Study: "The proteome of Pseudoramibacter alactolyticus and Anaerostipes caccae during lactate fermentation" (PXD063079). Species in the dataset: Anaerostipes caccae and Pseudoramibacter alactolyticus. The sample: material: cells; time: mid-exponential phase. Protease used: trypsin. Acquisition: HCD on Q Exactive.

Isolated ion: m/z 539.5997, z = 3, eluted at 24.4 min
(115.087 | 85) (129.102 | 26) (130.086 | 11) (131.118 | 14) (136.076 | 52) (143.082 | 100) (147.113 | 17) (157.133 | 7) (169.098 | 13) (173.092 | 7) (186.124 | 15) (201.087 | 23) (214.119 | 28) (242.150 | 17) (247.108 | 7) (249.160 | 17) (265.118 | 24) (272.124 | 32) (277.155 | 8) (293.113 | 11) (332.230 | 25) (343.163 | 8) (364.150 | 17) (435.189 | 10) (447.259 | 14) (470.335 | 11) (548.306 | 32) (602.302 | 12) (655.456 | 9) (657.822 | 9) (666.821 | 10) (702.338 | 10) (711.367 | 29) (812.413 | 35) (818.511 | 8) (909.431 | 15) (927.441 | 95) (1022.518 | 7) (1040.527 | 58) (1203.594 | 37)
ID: AAAAEYLDTYTDGKK (confidence 99%)
Modified residues: none; Chemical formula: C71H109N17O26; Calculated mass: 1615.7730 Da; Matched intensity: 92%; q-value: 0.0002; Protein match: Pyruvate:ferredoxin oxidoreductase (nifJ, B0MBA7); Position in protein: 913-927; Protein's organism: Anaerostipes caccae; Precursor neutral mass: 1615.777 Da
Fragment matches: 115.087: a2; 129.102: y1-H2O; 130.086: y1-NH3; 136.076: imm. Y; 143.082: b2; 147.113: y1; 173.092: AE-CO internal; 186.124: a3; 201.087: AE internal; 214.119: b3; 247.108: TY-H2O internal; 249.160: YL-CO internal; 265.118: TY internal; 272.124: AAE internal; 277.155: YL internal; 293.113: EY internal; 332.230: y3; 343.163: AAAE internal; 364.150: AEY internal; 435.189: AAEY internal; 447.259: y4; 548.306: y5; 602.302: y10++; 657.822: y11-H2O++; 666.821: y11++; 702.338: y12++; 711.367: y6; 812.413: y7; 909.431: y8-H2O; 927.441: y8; 1022.518: y9-H2O; 1040.527: y9; 1203.594: y10